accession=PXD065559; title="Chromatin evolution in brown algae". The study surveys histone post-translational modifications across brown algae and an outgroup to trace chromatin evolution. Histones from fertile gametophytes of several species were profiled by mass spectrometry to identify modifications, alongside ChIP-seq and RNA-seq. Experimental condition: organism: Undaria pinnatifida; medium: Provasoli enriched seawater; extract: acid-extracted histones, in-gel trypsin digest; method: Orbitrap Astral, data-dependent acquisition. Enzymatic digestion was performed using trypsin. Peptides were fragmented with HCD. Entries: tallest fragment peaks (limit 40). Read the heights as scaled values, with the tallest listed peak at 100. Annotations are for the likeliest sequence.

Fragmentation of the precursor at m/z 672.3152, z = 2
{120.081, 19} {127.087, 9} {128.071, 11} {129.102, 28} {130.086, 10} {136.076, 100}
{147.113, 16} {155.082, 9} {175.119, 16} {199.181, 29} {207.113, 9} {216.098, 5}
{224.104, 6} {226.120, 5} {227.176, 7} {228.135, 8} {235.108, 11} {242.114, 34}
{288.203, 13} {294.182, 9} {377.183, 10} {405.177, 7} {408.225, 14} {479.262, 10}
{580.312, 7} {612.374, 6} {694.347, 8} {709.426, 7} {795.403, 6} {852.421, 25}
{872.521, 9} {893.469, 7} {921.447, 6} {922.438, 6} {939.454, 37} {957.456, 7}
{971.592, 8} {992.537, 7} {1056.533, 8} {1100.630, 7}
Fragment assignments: {"immonium F": 120.081, "b1": 128.071, "y1-H2O": 129.102, "y1-NH3": 130.086, "immonium Y": 136.076, "y1": 147.113, "int TN": 216.098, "b2-H2O": 224.104, "b2": 242.114, "y2": 294.182, "a3": 377.183, "b3": 405.177, "y3": 408.225, "y4": 479.262, "y5": 580.312, "y6": 694.347, "y7": 795.403, "y8": 852.421, "y9-H2O": 921.447, "y9": 939.454}
Match: [Formyl]-VNYSGTNTANFK
Confidence: fairly confident, 90%
Other candidates: none close
PTMs: formylation on the N-terminus
Molecular formula: C58H86N16O21
Monoisotopic mass: 1342.6153 Da
Error: +0.4 ppm
Share of listed intensity explained: 66%
Cleavages seen: 11 of 11